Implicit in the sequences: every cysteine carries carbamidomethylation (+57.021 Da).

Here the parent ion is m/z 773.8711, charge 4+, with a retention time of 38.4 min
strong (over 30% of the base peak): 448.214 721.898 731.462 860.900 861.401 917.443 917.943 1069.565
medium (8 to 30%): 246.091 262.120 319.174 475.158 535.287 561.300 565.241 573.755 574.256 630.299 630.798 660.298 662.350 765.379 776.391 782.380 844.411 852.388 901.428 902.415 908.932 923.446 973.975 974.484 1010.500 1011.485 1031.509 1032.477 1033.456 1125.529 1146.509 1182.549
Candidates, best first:
- MNNDKQLGMNIISAKDHGDSFNTLESGR, probability 99%
PTMs: none
Theoretical neutral mass: 3091.4451 Da
Precursor mass error: +3.3 ppm
Stretches of unproven order: M1-N2, N3-D4, K5-L7, S13-D16, S26-R28
What each peak is:
246.091,b2
262.120,internal FN
319.174,y3
448.214,y4
475.158,b4
561.300,y5
565.241,b10-NH3^2
573.755,b10^2
574.256,y16^3
630.299,b11^2
630.798,b11^2 M+1
660.298,y12^2
662.350,y6
776.391,y7
844.411,b7
852.388,y16-NH3^2
860.900,y16^2
861.401,y16^2 M+1
901.428,b8
908.932,y17-NH3^2
917.443,y17^2
917.943,y17^2 M+1
923.446,y8
973.975,y18^2
974.484,y18^2 M+1
1010.500,y9
1032.477,b9
1033.456,b19-NH3^2
1125.529,y10
1146.509,b10
1182.549,y11

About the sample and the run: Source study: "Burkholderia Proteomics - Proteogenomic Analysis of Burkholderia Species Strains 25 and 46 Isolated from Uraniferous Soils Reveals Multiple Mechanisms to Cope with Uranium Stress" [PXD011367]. Origin (species): Burkholderia sp. H5.7(2011). Experimental condition: strain: SRS-46; genome: SAMN08567954; material: cells; treatment: uranyl nitrate; dose: 1000 µM uranium; time: 1 day; medium: 4 M medium with 0.04% yeast extract. Protease used: trypsin. Instrument = Q Exactive.